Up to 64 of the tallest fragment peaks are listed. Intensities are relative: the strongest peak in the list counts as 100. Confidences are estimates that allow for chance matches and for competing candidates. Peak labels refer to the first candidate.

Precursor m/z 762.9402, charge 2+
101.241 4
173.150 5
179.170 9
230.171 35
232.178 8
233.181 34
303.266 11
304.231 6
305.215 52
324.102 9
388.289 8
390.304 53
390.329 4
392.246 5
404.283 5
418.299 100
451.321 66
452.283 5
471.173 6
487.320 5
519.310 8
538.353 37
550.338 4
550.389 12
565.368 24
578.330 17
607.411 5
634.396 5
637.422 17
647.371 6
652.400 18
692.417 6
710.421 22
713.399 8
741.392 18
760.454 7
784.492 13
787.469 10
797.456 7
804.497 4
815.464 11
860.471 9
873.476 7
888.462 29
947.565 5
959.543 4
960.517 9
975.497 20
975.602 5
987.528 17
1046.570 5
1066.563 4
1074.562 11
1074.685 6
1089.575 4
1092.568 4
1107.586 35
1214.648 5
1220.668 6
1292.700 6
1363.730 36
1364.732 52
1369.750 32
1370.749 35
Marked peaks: intact tag (305.215), a(1) (390.304), b(1) (418.299), y(1) (451.321), y(2) (550.389), b(2) (565.368), b(3)-H2O (634.396), b(3) (652.400), y(3) (710.421), a(4) (787.469), b(4)-H2O (797.456), b(4) (815.464), y(4) (873.476), y(5) (960.517), b(5) (975.497), a(6) (1046.570), b(6) (1074.562), y(6)-H2O (1089.575), y(6) (1107.586)
Potential peptides: {"(tmtpro)-LFSYC(cam)VK(tmtpro)": "secure"}
Modified residues: a TMTpro tag on the N-terminus, carbamidomethylation on C5 and a TMTpro tag on K7; Chemical formula: C59[13C]14H115N11[15N]4O17S; Monoisotopic mass: 1523.8667 Da; Precursor error: -0.6 ppm; Share of listed intensity explained: 46%; Bonds covered: 6 of 6; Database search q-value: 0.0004; Species: Homo sapiens; Neutral mass: 1523.866 Da

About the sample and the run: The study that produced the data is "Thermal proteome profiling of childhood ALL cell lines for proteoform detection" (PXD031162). The biological material was derived from Homo sapiens. Enzymatic digestion was performed using trypsin. How were the spectra acquired? On Q Exactive HF, using HCD.